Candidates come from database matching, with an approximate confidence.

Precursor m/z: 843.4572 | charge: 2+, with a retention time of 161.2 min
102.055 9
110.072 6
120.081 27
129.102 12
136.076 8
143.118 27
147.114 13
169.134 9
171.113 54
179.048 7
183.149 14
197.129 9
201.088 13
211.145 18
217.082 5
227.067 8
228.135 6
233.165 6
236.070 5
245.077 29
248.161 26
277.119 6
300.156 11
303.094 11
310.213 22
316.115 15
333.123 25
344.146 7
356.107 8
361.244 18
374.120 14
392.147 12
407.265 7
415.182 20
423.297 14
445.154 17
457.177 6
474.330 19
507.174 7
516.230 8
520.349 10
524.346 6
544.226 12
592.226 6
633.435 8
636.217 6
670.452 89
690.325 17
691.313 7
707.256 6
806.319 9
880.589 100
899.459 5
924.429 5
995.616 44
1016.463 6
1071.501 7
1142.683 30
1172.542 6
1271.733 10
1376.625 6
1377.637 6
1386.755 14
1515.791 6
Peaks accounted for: 880.589 y8, 670.452 y6, 171.113 b2, 995.616 y9, 1142.683 y10, 245.077 int ED, 143.118 a2, 120.081 immonium F, 248.161 y2, 310.213 int IPV, 415.182 b4, 474.330 y4, 211.145 int PI, 361.244 y3, 445.154 int AEDE, 316.115 int AED, 374.120 int EDE, 423.297 int IPVL, 1386.755 y12, 183.149 int PI-CO, 147.114 y1, 201.088 int AE, 544.226 b5, 392.147 int DEF, 129.102 y1-H2O, 300.156 b3, 520.349 int PIPVL, 1271.733 y11, 102.055 immonium E, 169.134 int PV-CO, 197.129 int PV, 806.319 b7, 516.230 a5, 633.435 int PIPVLI, 227.067 int ED-H2O, 356.107 int EDE-H2O, 407.265 int PIPV, 507.174 int DEFD, 1016.463 b9, 277.119 int EF, 1515.791 y13, 524.346 int PVLIT, 217.082 int ED-CO
Assignment: VAEDEFDPIPVLITK
P(correct): 99%
PTMs: none | Formula: C78H124N16O25 | Calculated monoisotopic mass: 1684.8924 Da | Precursor error: +4.4 ppm | Explained intensity: 83% | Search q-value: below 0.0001 | Source protein: AP2-associated protein kinase 1 (AAK1, Q2M2I8) | Protein positions: 913-927 | Taxon: Homo sapiens | Observed mass: 1684.900 Da | Order taken from the database: V1-A2, P8-I9, P10-V11

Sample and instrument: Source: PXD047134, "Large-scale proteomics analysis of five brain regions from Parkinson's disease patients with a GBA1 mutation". The sample was obtained from Homo sapiens. Experimental condition: material: brain tissue; clinical group: idiopathic Parkinson's disease. Enzyme: trypsin. Fragmentation: HCD; instrument: Q Exactive HF.